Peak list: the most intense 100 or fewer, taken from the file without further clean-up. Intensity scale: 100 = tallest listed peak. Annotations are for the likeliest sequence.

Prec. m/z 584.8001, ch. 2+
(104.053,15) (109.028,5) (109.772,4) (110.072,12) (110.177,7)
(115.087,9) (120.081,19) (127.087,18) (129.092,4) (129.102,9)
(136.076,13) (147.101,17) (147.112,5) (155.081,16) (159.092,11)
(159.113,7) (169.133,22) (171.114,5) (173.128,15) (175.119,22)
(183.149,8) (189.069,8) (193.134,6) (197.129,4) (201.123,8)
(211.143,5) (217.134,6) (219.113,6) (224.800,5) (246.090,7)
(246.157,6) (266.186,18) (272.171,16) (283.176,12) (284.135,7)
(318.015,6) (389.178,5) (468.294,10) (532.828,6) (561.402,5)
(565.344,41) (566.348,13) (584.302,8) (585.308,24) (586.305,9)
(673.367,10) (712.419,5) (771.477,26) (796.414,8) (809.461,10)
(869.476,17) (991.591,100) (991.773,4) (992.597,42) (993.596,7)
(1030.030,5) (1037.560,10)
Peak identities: 104.053 -> immonium M, 120.081 -> immonium F, 175.119 -> y1, 189.069 -> b2, 246.090 -> b3, 272.171 -> y2, 468.294 -> y4, 565.344 -> y5, 566.348 -> y5 isotope, 712.419 -> y6, 809.461 -> y7, 1037.560 -> y11
Plausible peptides: {"MGGGGPFPPVPR": "99%"}
Calculated mass: 1167.5859 Da
Matched intensity: 24%
Cleavages seen: 9 of 11
Neutral mass: 1167.586 Da
Order taken from the database: P9-V10

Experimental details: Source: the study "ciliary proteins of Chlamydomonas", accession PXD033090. Organism of origin: Chlamydomonas reinhardtii. The study asks how different transition zone proteins control the protein composition of cilia in Chlamydomonas reinhardtii. Cilia were isolated from wild type and three transition zone mutants (tctn1, cep290, nphp4) and profiled by label-free proteomics. Experimental condition: strain: 21gr (CC-1690, mt+); genotype: wild type; material: cilia. Proteolysis was carried out with trypsin. Instrument = Q Exactive HF; fragmentation = HCD.